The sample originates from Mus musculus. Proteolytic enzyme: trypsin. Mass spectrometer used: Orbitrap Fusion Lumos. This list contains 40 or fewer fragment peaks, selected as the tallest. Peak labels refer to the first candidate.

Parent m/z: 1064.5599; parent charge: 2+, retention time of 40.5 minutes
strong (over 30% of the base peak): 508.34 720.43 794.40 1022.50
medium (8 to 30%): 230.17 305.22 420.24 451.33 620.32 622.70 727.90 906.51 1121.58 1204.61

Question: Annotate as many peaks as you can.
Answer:
y1 +K(+304.21)	451.33
y2 +G	508.34
y4 +PD	720.43
y5 +W	906.51
b1 +(+304.21)-D	420.24
b3 +EA	620.32
b5 +SS	794.40
b7 +VE	1022.50
b8 +V	1121.58
b9-H2O	1204.61
cleaved tag	305.22

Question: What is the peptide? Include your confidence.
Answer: (+304.21)-DEASSVEVTWPDGK(+304.21)
ID confidence: 99%